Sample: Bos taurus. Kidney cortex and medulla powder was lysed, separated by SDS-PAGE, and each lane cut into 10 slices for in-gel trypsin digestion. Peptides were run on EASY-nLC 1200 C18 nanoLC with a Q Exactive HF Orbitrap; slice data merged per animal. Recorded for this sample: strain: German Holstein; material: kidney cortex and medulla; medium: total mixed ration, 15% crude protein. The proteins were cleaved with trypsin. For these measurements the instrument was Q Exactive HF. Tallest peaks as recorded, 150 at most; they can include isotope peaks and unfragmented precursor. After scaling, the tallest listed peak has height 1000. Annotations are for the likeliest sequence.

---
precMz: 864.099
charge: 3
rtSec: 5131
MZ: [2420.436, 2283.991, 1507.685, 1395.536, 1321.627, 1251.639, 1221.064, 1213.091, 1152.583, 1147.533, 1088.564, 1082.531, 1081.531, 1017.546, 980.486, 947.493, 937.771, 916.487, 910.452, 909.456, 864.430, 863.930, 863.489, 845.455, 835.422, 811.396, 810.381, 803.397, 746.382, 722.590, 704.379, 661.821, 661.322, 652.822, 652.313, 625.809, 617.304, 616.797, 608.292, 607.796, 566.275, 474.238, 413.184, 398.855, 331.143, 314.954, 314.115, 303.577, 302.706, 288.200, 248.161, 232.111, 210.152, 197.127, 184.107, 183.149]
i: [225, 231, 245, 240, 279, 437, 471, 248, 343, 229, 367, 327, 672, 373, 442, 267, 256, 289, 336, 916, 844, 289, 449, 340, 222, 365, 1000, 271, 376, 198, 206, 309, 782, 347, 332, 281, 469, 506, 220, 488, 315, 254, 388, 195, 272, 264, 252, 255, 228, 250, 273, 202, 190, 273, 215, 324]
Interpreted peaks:
* 810.381 = y7
* 909.456 = y8
* 1081.531 = y10
* 980.486 = y9
* 1251.639 = y12
* 413.184 = b4-NH3
* 746.382 = y7-CH4SO
* 1152.583 = y11
* 845.455 = y8-CH4SO
* 910.452 = y8 iso1
* 1082.531 = y10 iso1
* 916.487 = y9-CH4SO
* 1321.627 = b13-H2O
* 248.161 = y2
* 331.143 = b3
* 947.493 = y19-NH3^2+
* 314.115 = b3-NH3
* 232.111 = a2
Potential peptides:
1) QMAVSYITATTTAVATAVGMNM[Oxidation]LTK (possible, 50%)
2) QMAVSYITATTTAVATAVGM[Oxidation]NMLTK (possible, 40%)
Protein match: Sideroflexin-2 (SFXN2, Q5EA43)
Protein's organism: Bos taurus
Observed mass: 2589.275 Da